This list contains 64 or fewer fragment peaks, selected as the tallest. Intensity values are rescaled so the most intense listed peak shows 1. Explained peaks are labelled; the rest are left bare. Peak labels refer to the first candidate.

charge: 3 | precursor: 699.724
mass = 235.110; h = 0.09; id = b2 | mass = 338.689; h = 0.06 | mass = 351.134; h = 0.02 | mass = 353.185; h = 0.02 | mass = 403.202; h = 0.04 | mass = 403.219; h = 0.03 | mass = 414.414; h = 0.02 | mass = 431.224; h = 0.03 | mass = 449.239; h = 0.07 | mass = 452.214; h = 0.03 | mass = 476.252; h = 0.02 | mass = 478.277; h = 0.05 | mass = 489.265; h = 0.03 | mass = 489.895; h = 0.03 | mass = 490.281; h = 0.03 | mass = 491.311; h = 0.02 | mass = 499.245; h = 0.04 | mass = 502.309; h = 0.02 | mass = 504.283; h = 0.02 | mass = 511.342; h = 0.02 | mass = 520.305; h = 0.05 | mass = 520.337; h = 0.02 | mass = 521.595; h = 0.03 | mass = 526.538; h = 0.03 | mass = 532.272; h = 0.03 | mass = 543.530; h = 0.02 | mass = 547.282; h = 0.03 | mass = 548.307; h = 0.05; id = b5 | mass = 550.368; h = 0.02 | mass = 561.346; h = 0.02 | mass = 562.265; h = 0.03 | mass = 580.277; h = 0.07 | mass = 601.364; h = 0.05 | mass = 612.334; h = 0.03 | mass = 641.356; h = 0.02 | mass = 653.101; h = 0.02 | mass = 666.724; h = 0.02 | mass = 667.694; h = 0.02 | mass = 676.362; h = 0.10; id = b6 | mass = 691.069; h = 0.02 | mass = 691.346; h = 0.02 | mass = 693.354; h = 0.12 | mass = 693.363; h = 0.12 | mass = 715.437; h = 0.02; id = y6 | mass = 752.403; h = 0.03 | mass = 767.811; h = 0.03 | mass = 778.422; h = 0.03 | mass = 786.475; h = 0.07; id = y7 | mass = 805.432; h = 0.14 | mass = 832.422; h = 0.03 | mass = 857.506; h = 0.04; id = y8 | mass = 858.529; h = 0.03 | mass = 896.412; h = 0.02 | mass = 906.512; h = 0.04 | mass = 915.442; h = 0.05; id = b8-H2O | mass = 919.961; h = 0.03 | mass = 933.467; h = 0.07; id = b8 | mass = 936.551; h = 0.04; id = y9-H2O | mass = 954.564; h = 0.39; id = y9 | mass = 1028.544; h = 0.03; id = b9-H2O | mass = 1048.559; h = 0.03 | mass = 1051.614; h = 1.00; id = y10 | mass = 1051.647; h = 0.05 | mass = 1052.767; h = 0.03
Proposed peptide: YAVTLQEQLPPAAQDLIVK
Probability: 99%
Modifications: none
Calculated monoisotopic mass: 2096.1518 Da
Matched intensity: 51%
Precursor neutral mass: 2096.150 Da
Order not fixed by the main ion series: Y1-A2, V3-L5, E7-Q8, Q14-K19

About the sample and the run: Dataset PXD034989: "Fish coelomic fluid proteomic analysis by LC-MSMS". Proteolytic enzyme: trypsin. Instrument used: timsTOF Pro.